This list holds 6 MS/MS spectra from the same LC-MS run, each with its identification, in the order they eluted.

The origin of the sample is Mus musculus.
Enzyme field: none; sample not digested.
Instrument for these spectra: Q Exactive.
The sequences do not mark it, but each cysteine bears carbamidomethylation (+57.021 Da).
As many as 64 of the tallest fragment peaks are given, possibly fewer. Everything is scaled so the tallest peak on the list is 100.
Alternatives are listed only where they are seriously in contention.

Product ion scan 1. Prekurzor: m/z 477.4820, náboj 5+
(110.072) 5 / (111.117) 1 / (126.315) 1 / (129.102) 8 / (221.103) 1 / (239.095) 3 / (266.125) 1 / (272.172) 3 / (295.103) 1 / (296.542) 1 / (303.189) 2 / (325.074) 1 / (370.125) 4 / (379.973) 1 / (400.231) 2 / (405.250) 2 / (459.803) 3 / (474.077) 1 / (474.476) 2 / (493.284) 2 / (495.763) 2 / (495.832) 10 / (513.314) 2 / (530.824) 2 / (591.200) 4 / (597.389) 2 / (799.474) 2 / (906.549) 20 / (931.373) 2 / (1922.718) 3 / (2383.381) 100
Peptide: HQKAQQRKESKKPPAKLQPR
Certainty: 90%
Precursor error: +0.7 ppm | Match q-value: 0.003
Identified fragments: {"Imm-H": 110.07, "b2": 266.13, "y2": 272.17, "y3": 400.23, "y7++": 405.25, "precursor-NH3^5": 474.08, "b12+++": 493.28, "y4": 513.31, "y8": 906.55, "precursor": 2383.38}

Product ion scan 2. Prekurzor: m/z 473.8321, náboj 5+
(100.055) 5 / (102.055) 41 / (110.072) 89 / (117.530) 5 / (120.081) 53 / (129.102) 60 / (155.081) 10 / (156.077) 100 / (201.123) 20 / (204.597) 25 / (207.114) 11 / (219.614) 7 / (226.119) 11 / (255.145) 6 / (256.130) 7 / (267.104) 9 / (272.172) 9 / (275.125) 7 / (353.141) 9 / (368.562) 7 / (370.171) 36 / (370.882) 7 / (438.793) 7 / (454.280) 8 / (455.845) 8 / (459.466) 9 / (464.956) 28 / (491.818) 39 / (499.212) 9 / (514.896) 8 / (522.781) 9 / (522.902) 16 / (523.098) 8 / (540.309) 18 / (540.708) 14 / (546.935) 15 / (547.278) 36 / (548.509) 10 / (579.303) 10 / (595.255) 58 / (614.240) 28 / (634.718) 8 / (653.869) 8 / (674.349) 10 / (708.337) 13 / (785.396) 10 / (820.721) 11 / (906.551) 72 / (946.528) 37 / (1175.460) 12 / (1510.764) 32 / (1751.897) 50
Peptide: PGTNEDLEQRQFNKLGSASHH
Certainty: 90%
Precursor error: +1.4 ppm | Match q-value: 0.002
Identified fragments: {"Imm-E": 102.06, "Imm-H": 110.07, "Imm-F": 120.08, "b2": 155.08, "y1": 156.08, "b3": 256.13, "y2-H2O": 275.13, "b4-NH3": 353.14, "b4": 370.17, "b5": 499.21, "y14+++": 546.94, "y6": 595.26, "b6": 614.24, "y7": 708.34, "y15": 1751.90}

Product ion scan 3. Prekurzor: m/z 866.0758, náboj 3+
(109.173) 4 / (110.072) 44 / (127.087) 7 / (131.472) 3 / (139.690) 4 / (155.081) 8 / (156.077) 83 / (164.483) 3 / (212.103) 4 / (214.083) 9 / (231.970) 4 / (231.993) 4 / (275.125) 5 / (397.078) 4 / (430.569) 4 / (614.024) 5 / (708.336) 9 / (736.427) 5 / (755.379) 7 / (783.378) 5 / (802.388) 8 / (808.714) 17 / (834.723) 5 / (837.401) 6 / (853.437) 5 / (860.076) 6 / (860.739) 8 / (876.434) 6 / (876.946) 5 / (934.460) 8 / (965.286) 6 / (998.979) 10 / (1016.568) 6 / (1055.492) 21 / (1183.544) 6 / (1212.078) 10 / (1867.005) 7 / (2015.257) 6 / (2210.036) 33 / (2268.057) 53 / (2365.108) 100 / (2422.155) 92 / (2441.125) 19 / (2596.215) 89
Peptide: SSGPGTNEDLEQRQFNKLGSASHH
Certainty: 90%
Precursor error: -0.2 ppm | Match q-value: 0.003
Identified fragments: {"Imm-H": 110.07, "int. GP-CO": 127.09, "int. GP": 155.08, "y1": 156.08, "int. GPG": 212.10, "b3-H2O": 214.08, "y2-H2O": 275.13, "y7": 708.34, "y13++": 755.38, "precursor-H2O+++": 860.08, "y15++": 876.43, "y18++": 1055.49, "b23-H2O++": 1212.08, "y20": 2268.06, "y21": 2365.11, "y22": 2422.16, "b23": 2441.13}

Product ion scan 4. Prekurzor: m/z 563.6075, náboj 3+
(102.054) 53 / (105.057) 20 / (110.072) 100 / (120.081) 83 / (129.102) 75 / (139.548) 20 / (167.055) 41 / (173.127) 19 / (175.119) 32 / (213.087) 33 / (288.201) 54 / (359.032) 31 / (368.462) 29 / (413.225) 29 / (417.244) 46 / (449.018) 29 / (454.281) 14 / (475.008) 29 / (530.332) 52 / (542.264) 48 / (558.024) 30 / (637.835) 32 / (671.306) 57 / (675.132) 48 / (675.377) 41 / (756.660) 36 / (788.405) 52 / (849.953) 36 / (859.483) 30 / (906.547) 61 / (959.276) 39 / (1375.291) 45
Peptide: RGQAEETEEELEIR
Certainty: 99%
Precursor error: -0.4 ppm | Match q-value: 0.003
Identified fragments: {"Imm-E": 102.05, "y1": 175.12, "y2": 288.20, "b4": 413.23, "y3": 417.24, "y4": 530.33, "b5": 542.26, "b6": 671.31, "y6": 788.41}

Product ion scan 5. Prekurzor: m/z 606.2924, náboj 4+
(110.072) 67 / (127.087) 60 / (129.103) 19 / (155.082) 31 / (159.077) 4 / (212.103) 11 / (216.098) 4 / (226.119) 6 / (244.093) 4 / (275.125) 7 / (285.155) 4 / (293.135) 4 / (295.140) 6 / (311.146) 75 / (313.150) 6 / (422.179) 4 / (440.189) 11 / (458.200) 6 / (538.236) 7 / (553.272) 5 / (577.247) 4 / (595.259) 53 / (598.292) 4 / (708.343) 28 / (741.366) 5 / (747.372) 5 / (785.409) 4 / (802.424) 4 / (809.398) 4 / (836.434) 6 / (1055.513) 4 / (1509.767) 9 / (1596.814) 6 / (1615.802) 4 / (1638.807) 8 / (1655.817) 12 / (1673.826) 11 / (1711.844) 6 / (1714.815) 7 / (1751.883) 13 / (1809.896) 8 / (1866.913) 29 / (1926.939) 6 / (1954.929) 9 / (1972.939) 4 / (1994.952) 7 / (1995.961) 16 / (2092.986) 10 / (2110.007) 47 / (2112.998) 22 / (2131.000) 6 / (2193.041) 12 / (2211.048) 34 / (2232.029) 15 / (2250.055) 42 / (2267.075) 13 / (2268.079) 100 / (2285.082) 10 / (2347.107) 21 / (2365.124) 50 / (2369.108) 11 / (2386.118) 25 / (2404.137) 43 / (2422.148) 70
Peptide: GPGTNEDLEQRQFNKLGSASHH
Certainty: 99%
Precursor error: -0.7 ppm | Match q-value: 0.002
Identified fragments: {"Imm-H": 110.07, "a2": 127.09, "b2": 155.08, "int. GT": 159.08, "b3": 212.10, "int. TN": 216.10, "int. NE": 244.09, "y2-H2O": 275.13, "a4": 285.16, "y2": 293.14, "b4-H2O": 295.14, "b4": 313.15, "y5": 538.24, "y6-H2O": 577.25, "y6": 595.26, "y7": 708.34, "y8": 836.43, "y18++": 1055.51, "y13": 1509.77, "y14": 1638.81, "b15": 1714.82, "y15": 1751.88, "b16-H2O": 1809.90, "y16": 1866.91, "b18-NH3": 1954.93, "y17": 1995.96, "y18-NH3": 2092.99, "y18": 2110.01, "b20-NH3": 2113.00, "y19-H2O": 2193.04, "y19": 2211.05, "b21-NH3": 2250.06, "b21": 2267.08, "y20": 2268.08, "y21-H2O": 2347.11, "y21": 2365.12, "precursor": 2422.15}

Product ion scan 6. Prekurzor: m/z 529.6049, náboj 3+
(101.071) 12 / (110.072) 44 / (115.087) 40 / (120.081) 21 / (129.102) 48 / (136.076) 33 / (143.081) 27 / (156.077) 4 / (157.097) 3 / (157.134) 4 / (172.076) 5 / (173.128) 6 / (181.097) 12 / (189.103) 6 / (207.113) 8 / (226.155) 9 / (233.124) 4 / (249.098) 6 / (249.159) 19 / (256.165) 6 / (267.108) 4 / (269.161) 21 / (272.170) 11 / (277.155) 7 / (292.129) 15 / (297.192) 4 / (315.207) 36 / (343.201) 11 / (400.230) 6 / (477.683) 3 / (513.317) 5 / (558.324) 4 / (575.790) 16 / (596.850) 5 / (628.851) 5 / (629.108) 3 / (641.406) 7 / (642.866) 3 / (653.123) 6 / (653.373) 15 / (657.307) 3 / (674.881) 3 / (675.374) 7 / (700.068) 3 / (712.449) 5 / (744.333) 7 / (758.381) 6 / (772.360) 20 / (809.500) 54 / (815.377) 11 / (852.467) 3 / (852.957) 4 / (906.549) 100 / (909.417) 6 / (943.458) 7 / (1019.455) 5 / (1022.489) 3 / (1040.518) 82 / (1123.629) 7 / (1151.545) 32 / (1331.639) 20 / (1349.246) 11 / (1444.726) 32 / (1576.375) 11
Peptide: AALYQPKASEMQHL
Certainty: 99%
Precursor error: +0.4 ppm | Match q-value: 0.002
Identified fragments: {"Imm-Q": 101.07, "Imm-H": 110.07, "a2": 115.09, "Imm-Y": 136.08, "b2": 143.08, "int. PK": 226.16, "int. LY-CO": 249.16, "b3": 256.17, "y2": 269.16, "int. LY": 277.16, "int. YQ": 292.13, "int. PKA": 297.19, "y10-H2O++": 575.79, "y5": 657.31, "y6": 744.33, "y13++": 758.38, "y7": 815.38, "y8": 943.46, "y9": 1040.52, "y10-NH3": 1151.55, "y11": 1331.64, "y12": 1444.73}